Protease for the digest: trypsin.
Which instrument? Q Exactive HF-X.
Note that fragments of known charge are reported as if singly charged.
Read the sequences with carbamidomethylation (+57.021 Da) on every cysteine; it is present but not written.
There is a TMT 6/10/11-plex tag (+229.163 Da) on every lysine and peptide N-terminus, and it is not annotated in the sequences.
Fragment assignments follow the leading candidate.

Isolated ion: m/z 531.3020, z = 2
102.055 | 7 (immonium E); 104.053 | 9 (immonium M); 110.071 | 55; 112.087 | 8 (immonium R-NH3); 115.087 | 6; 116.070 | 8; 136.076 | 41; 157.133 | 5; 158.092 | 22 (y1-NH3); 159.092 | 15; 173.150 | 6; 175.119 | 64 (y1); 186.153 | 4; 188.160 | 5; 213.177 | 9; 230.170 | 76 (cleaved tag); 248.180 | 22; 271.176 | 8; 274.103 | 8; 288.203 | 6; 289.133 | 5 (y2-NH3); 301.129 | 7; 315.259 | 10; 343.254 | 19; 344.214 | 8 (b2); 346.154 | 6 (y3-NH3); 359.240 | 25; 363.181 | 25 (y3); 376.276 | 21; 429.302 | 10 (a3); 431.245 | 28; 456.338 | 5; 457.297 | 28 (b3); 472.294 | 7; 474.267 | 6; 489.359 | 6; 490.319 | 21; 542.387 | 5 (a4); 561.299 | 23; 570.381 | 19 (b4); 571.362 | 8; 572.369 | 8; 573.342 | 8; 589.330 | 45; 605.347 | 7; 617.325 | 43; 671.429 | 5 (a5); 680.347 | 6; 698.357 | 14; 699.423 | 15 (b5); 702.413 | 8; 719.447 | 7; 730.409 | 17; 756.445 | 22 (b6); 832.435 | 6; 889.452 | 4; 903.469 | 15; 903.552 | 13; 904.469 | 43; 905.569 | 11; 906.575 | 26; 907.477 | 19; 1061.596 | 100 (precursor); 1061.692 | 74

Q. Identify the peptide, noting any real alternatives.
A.
  GGLLEGMR	0.98

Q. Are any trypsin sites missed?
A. No, none.

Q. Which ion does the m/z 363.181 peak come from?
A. m/z 363.181, ion y3, the last 3 residues (GMR), charge 1+.